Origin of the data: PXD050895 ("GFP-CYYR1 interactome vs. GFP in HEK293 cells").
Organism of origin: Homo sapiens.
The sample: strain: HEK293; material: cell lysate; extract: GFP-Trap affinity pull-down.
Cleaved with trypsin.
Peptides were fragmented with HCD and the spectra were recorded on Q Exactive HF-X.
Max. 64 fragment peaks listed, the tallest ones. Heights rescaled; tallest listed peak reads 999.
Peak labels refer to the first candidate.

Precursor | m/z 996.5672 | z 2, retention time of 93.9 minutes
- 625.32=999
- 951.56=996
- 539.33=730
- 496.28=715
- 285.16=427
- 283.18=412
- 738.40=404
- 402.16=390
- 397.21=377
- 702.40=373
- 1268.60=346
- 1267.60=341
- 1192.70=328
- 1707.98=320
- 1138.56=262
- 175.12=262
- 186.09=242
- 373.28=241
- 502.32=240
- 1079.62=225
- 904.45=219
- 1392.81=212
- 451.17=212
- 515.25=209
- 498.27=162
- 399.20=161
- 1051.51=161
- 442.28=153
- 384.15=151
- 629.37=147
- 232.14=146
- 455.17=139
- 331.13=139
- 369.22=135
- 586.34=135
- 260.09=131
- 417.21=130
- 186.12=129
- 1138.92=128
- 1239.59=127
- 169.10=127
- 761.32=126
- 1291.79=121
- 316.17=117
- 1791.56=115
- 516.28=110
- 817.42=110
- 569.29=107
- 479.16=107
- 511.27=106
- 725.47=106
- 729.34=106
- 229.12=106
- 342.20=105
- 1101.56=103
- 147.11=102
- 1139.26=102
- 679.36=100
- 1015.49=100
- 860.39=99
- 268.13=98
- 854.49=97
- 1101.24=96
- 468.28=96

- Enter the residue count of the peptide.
  It has 19 residues.

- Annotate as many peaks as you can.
  - 175.12: y1
- 186.09: b2
- 268.13: b3-NH3
- 285.16: b3
- 316.17: internal PAF
- 397.21: internal EGPL
- 417.21: internal PAFT
- 629.37: internal PAFTVL
- 725.47: y7
- 951.56: y9
- 1079.62: y10
- 1192.70: y11
- 1291.79: y12
- 1392.81: y13
- 1707.98: y16

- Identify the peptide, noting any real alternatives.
  QGVPAFTVLQPEGPLAVLR
Confidence in the match: near certain

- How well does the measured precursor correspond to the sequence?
  Calculation gives m/z 996.5675, hence an error of -0.3 ppm.

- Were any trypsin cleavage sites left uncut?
  Count: 0.

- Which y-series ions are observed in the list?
  y1, y7, y9, y10, y11, y12, y13 and y16.